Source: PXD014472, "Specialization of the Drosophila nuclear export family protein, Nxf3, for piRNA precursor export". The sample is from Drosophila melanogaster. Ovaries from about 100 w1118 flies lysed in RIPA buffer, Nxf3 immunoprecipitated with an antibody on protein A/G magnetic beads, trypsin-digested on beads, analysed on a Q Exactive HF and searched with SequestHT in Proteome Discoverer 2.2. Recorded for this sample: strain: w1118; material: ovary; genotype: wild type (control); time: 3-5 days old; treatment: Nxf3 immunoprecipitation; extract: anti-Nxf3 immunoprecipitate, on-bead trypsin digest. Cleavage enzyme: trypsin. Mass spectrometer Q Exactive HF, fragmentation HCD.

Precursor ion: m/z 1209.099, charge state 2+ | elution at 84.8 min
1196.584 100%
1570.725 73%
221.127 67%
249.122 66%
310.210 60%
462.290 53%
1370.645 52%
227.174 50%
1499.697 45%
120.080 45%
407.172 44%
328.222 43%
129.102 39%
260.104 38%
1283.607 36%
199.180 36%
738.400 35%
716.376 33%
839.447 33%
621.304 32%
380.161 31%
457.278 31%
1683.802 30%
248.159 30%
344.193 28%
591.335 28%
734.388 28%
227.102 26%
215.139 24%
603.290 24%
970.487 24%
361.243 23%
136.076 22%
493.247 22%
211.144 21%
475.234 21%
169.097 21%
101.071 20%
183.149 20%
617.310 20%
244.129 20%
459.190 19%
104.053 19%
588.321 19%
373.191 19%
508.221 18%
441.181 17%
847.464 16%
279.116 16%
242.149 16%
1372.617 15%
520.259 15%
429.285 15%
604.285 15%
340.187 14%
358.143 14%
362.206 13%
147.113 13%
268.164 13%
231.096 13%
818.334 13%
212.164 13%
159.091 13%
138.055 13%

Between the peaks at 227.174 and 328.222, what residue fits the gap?
The residue mass of threonine (T) is 101.048, which matches the gap of 101.048.

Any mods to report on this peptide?
The answer is no.

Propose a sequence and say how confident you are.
{"LLTFMQLAESSPEMTFETLTK": 0.99}

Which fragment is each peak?
y1 147.113; y2 248.159; y3 361.243; y4 462.290; y5 591.335; y6 738.400; y7 839.447; y8 970.487; y10 1196.584; y11 1283.607; y12 1370.645; y13 1499.697; y14 1570.725; y15 1683.802; b2 227.174; b3 328.222; b6 734.388; b7 847.464; y1-18 129.102; b3-18 310.210; b4-18 457.278; b5-18 588.321; b6-18 716.376; a2 199.180; int(LT) 215.139; int(TF-28) 221.127; int(PE) 227.102; int(ET) 231.096; int(QL) 242.149; int(TF) 249.122; int(MQ) 260.104; int(FM) 279.116; int(LTF-18) 344.193; int(PEM) 358.143; int(LTF) 362.206; int(MQL) 373.191; int(TFM) 380.161; int(FMQ) 407.172; int(PEMT) 459.190; int(LTFM) 493.247; int(TFMQ) 508.221; int(FMQL) 520.259; imm Q 101.071; imm M 104.053; imm F 120.080

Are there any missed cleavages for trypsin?
Missed sites: 0.